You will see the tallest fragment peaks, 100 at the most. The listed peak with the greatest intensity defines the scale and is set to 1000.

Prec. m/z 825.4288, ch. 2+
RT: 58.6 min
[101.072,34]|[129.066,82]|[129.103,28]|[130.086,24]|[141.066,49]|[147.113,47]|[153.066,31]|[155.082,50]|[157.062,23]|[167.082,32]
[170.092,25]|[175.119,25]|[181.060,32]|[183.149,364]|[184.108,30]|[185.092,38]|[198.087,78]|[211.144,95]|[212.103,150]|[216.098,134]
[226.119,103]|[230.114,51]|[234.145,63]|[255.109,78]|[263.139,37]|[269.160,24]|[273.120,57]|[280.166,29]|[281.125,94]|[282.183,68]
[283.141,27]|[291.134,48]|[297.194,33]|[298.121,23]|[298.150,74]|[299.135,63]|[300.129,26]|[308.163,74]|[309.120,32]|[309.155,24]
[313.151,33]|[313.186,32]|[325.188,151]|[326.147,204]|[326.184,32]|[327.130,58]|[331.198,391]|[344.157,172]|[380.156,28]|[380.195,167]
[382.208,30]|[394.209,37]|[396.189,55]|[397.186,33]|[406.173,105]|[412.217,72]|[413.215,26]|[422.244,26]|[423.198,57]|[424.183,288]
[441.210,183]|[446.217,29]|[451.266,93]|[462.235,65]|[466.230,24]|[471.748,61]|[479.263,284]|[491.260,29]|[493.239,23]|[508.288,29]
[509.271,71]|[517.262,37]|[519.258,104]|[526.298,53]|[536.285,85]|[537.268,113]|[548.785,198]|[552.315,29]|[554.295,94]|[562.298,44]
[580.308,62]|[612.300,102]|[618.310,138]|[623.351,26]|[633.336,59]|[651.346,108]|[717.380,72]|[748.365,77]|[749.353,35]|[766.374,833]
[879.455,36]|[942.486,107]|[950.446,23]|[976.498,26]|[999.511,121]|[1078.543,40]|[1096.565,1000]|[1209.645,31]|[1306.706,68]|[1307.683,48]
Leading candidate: AGTNPIPGPQVTADPSK
Probability correct: 0.99
Not ruled out: n/a
Precursor error: +0.6 ppm
Intensity explained: 68%
Bonds covered: 13 of 16
Order not fixed by the main ion series: A1-G2, P9-Q10, A13-D14
Interpreted peaks:
| m/z | ion |
|---|---|
| 147.113 | y1 |
| 234.145 | y2 |
| 331.198 | y3 |
| 517.262 | y5 |
| 618.310 | y6 |
| 717.380 | y7 |
| 942.486 | y9 |
| 471.748 | y9^2 |
| 999.511 | y10 |
| 1096.565 | y11 |
| 548.785 | y11^2 |
| 1209.645 | y12 |
| 1306.706 | y13 |
| 129.066 | b2 |
| 230.114 | b3 |
| 344.157 | b4 |
| 441.210 | b5 |
| 554.295 | b6 |
| 651.346 | b7 |
| 129.103 | y1-18 |
| 130.086 | y1-17 |
| 313.186 | y3-18 |
| 212.103 | b3-18 |
| 326.147 | b4-18 |
| 327.130 | b4-17 |
| 423.198 | b5-18 |
| 424.183 | b5-17 |
| 536.285 | b6-18 |
| 537.268 | b6-17 |
| 633.336 | b7-18 |
| 101.072 | a2 |
| 413.215 | a5 |
| 526.298 | a6 |
| 623.351 | a7 |
| 155.082 | int(PG) |
| 167.082 | int(PS-18) |
| 183.149 | int(PI-28) |
| 185.092 | int(PS) |
| 198.087 | int(TN-18) |
| 211.144 | int(PI) |
| 216.098 | int(TN) |
| 226.119 | int(PQ) |
| 255.109 | int(GTN-18) |
| 273.120 | int(GTN) |
| 283.141 | int(GPQ) |
| 313.151 | int(TNP) |
| 325.188 | int(NPI) |
| 380.195 | int(PGPQ) |
| 382.208 | int(GPQV) |
| 479.263 | int(PGPQV) |
| 580.308 | int(PGPQVT) |
| 612.300 | int(PQVTAD) |

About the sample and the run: Sampled organism(s): Arabidopsis thaliana. Immunoprecipitation-mass spectrometry was used to identify proteins interacting with the receptor-like kinase FERONIA in Arabidopsis, using FER-GFP transgenic plants. A control pull-down was compared with FER-GFP pull-downs at 0 h and 6 h. Conditions of this sample: genotype: FER-GFP transgenic; treatment: FER-GFP pull-down. Cleaved with trypsin. Run on Q Exactive Plus, fragmented with HCD.